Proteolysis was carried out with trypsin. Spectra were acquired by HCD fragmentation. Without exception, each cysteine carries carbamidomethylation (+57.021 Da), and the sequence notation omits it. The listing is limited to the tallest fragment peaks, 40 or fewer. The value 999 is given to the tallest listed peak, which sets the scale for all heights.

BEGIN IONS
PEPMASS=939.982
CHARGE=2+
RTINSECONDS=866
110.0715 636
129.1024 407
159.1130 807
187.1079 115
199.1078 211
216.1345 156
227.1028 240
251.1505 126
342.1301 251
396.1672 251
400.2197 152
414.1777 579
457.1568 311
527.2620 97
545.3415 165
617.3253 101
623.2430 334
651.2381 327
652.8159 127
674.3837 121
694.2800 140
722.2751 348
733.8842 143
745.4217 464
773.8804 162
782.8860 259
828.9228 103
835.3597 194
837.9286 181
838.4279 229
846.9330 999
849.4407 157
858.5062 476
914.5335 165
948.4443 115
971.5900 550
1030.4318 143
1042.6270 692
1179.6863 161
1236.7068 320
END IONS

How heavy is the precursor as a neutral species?
1877.949 Da. Working: subtract the proton mass 1.00728 from the m/z, then multiply by 2.

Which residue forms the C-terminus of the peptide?
Lysine (K)

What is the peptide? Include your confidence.
SVPEDDGHALLAERIEK
Estimated confidence: 0.99

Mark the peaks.
110.07 -> imm. H, 129.10 -> y1-H2O, 159.11 -> a2, 187.11 -> b2, 199.11 -> PE-CO internal, 227.10 -> PE internal, 342.13 -> PED internal, 457.16 -> PEDD internal, 545.34 -> y4, 651.24 -> PEDDGH internal, 674.38 -> y5, 733.88 -> y13^2, 745.42 -> y6, 837.93 -> y15-H2O^2, 838.43 -> y15-H2O^2 iso1, 846.93 -> y15^2, 858.51 -> y7, 971.59 -> y8, 1042.63 -> y9, 1179.69 -> y10, 1236.71 -> y11

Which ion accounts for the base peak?
For m/z 846.9330, the assignment is y15^2: the last 15 residues (PEDDGHALLAERIEK), charge 2+.

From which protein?
A-kinase anchor protein 12 (AKAP12, Q02952), residues 1674 to 1690.